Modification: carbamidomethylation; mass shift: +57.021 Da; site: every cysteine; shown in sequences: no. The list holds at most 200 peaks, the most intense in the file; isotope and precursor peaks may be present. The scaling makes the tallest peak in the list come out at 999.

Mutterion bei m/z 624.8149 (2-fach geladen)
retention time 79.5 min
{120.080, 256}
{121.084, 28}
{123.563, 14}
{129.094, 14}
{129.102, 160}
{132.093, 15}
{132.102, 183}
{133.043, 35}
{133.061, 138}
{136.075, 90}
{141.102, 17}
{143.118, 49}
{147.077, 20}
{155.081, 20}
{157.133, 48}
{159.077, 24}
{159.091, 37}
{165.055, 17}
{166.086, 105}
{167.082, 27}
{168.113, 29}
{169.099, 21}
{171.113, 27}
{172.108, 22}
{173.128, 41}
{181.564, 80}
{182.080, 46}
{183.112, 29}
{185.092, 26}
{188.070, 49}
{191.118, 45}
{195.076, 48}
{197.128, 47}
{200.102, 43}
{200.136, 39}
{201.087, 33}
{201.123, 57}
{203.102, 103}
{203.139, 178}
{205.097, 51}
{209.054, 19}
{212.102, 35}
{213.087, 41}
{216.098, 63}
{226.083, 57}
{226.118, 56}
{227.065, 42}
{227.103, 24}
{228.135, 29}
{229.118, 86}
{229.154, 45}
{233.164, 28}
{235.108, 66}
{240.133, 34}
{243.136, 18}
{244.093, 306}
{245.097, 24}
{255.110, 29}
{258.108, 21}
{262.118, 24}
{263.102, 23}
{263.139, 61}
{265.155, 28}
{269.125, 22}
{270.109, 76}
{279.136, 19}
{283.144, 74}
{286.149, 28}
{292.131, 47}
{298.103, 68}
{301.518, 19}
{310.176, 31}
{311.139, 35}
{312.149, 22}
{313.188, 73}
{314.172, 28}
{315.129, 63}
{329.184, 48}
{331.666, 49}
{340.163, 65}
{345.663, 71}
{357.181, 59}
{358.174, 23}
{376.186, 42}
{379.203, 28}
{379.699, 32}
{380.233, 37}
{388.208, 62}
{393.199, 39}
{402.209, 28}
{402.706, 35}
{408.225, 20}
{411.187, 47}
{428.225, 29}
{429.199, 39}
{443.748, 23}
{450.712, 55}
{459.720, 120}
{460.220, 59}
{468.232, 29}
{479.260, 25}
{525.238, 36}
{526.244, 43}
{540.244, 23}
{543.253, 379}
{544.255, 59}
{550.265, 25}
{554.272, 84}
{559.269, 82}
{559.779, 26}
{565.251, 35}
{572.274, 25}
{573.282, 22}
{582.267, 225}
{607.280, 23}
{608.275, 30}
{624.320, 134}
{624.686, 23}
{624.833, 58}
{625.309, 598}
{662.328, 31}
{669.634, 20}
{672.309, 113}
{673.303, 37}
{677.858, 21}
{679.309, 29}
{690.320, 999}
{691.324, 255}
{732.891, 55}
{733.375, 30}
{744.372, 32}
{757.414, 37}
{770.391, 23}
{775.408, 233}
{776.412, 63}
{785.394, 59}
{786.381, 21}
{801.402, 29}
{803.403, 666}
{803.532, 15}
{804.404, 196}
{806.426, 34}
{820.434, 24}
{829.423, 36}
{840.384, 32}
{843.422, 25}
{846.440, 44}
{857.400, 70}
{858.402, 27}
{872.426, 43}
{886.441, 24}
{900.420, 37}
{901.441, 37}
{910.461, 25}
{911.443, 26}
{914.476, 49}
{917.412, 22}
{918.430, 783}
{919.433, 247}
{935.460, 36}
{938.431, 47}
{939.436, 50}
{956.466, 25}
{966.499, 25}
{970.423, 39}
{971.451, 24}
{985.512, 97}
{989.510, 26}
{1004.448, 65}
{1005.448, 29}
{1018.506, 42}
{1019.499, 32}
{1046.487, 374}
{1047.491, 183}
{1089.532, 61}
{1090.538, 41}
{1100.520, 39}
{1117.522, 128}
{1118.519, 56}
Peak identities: 120.080 = immonium F; 121.084 = immonium F M+1; 132.102 = y(1); 172.108 = internal-QA-28; 200.102 = internal-QA; 201.123 = internal-ID-28; 203.139 = y(2); 216.098 = internal-DQ-28; 229.118 = internal-ID; 235.108 = internal-DF-28; 244.093 = internal-DQ; 245.097 = internal-DQ M+1; 258.108 = internal-AAD; 263.102 = internal-DF; 269.125 = b(2)-17; 286.149 = b(2); 313.188 = y(3)-18; 314.172 = y(3)-17; 315.129 = internal-DQA; 340.163 = b(3)-17; 345.663 = b(6)(2+); 376.186 = internal-DFI; 393.199 = b(7)-18(2+); 402.209 = b(7)(2+); 428.225 = b(4); 429.199 = y(4)-17; 450.712 = b(8)-18(2+); 459.720 = b(8)(2+); 460.220 = b(8)(2+) M+1; 525.238 = b(5)-18; 543.253 = b(5); 544.255 = b(5) M+1; 550.265 = b(10)-18(2+); 559.269 = b(10)(2+); 662.328 = a(6); 672.309 = b(6)-18; 690.320 = b(6); 691.324 = b(6) M+1; 775.408 = a(7); 776.412 = a(7) M+1; 785.394 = b(7)-18; 786.381 = b(7)-17; 803.403 = b(7); 804.404 = b(7) M+1; 900.420 = b(8)-18; 918.430 = b(8); 919.433 = b(8) M+1; 1046.487 = b(9); 1047.491 = b(9) M+1; 1089.532 = a(10); 1090.538 = a(10) M+1; 1117.522 = b(10); 1118.519 = b(10) M+1
Top candidate: ERAADFIDQAL (near certain)
Modified residues: none | Theoretical neutral mass: 1247.6146 Da | Precursor error: +0.5 ppm | Explained intensity: 56% | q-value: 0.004 | Protein match: Dual specificity protein phosphatase 3 (DUSP3, P51452) | Location: 103-113 | Protein's organism: Homo sapiens

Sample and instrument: The biological source of the sample is Homo sapiens. The sample was digested using chymotrypsin. These are HCD spectra acquired on Orbitrap Eclipse.